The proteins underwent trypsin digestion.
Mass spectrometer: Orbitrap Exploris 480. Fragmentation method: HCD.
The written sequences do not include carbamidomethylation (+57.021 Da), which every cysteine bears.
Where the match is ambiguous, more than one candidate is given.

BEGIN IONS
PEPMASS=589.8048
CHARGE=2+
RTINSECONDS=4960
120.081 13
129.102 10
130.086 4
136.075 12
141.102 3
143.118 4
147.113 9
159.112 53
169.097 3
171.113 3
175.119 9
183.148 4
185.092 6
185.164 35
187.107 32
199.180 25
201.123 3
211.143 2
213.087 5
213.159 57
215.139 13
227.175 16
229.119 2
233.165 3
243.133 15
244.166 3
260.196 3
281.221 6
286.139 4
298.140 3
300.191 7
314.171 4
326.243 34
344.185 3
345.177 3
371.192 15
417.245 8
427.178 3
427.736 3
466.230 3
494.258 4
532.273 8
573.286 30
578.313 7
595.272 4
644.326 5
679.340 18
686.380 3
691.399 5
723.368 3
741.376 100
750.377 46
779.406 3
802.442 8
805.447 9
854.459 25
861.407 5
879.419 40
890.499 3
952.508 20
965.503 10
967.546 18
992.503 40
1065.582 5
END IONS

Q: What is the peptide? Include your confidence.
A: SVLEAFDLER
P(correct): 99%

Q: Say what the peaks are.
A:
- imm F, 120.081
- a2, 159.112
- b2-H2O, 169.097
- y1, 175.119
- b2, 187.107
- b3, 300.191
- internal-LEA, 314.171
- y3, 417.245
- y4, 532.273
- y5, 679.340
- y6, 750.377
- y7-H2O, 861.407
- y7, 879.419
- y8, 992.503
Probable co-eluting peptide: VLILPAPAEEK/2 at m/z 590.35, with y1 147.113, b2 213.159, b3 326.243, y5 573.286, y6 644.326, y7 741.376, y8 854.459, y9 967.546